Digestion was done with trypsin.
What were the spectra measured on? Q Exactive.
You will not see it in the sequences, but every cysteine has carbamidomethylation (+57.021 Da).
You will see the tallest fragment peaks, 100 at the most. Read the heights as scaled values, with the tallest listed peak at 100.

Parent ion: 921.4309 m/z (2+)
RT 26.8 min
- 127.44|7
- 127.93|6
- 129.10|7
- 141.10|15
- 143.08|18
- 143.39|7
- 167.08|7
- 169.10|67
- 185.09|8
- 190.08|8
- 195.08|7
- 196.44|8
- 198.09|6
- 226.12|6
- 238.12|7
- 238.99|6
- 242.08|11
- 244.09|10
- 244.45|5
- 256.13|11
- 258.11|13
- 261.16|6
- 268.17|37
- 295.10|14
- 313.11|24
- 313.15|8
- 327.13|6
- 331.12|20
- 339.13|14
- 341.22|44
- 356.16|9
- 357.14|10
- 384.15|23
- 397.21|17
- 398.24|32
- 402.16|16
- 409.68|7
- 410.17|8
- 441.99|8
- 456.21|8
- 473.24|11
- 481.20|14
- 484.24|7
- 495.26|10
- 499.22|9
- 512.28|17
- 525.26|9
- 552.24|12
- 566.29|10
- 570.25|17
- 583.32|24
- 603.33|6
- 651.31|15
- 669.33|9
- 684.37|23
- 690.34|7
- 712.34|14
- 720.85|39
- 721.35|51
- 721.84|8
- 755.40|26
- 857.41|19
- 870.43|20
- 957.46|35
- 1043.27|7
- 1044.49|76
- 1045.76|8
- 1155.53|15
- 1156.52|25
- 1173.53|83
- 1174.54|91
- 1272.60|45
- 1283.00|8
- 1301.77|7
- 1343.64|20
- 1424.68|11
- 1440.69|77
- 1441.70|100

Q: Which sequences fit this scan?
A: AAN[Deamidated]GSPAVESSDATANGPPK
Confidence: very high, 98%
Lower-ranked matches: none

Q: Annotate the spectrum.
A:
1441.70	y15+i
1174.54	y12+i
1173.53	y12
1440.69	y15
1044.49	y11
169.10	int(PA)
721.35	y15^2+i
1272.60	y13
341.22	y3
720.85	y15^2
268.17	int(PAV)
957.46	y10
398.24	y4
755.40	y8
583.32	y6
684.37	y7
384.15	b5-H2O
331.12	int(AN[Deamidated]GS)
870.43	y9
1343.64	y14
143.08	b2
397.21	int(PAVE)
512.28	y5
570.25	b7
402.16	b5
141.10	int(PA-CO)
651.31	b8-H2O
1155.53	y12-H2O
712.34	y15-NH3^2
481.20	b6-H2O
258.11	b3
552.24	b7-H2O
256.13	int(SPA)
357.14	int(N[Deamidated]GSP)
566.29	y6-NH3
244.09	int(AN[Deamidated]G)
495.26	y5-NH3
499.22	b6
313.15	int(GSPA)
185.09	int(SP)
167.08	int(SP-H2O)
484.24	int(PAVES)
129.10	y1-H2O
238.12	int(SPA-H2O)

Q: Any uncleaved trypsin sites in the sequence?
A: Count: 0.

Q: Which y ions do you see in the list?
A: y3, y4, y5, y6, y7, y8, y9, y10, y11, y12, y13, y14 and y15.